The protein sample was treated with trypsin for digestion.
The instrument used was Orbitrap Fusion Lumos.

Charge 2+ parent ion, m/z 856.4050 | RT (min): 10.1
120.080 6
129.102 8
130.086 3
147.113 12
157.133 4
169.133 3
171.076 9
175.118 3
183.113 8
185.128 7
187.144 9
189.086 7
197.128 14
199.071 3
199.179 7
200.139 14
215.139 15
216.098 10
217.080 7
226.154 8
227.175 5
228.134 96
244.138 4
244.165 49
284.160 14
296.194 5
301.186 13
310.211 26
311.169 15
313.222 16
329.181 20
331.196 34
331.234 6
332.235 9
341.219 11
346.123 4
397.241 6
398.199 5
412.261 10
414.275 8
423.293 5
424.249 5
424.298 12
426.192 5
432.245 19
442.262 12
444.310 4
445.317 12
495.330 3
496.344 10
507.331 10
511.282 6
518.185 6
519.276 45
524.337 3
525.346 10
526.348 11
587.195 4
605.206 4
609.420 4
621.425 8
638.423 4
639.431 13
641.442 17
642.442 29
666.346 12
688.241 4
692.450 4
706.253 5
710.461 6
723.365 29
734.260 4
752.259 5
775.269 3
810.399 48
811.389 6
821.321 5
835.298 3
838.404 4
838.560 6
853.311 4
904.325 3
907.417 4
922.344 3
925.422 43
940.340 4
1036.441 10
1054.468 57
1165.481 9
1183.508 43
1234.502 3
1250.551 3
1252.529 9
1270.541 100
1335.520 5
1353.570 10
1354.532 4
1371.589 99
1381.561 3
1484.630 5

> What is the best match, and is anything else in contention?
GGLLTSEEDSGFSTSPK (99%)

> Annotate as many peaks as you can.
y(1)+ 147.113, y(2)+ 244.165, y(3)+ 331.196, y(4)+ 432.245, y(5)+ 519.276, y(6)+ 666.346, y(7)+ 723.365, y(8)+ 810.399, y(9)+ 925.422, y(10)+ 1054.468, y(11)+ 1183.508, y(12)+ 1270.541, y(13)+ 1371.589, b(3)+ 228.134, b(4)+ 341.219, b(5)+ 442.262, y(1)-H2O+ 129.102, y(1)-NH3+ 130.086, y(2)-H2O+ 226.154, y(9)-H2O+ 907.417, y(12)-H2O+ 1252.529, y(13)-H2O+ 1353.570, b(6)-H2O+ 511.282, a(3)+ 200.139, a(4)+ 313.222, TS-H2O internal 171.076, LT-CO internal 187.144, TS internal 189.086, LT-H2O internal 197.128, SE-H2O internal 199.071, LL-CO internal 199.179, LT internal 215.139, SE internal 217.080, LL internal 227.175, SEE internal 346.123, imm F 120.080

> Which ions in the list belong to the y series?
y1, y2, y3, y4, y5, y6, y7, y8, y9, y10, y11, y12 and y13.

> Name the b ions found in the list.
b3, b4 and b5.

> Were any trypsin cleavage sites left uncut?
No missed sites.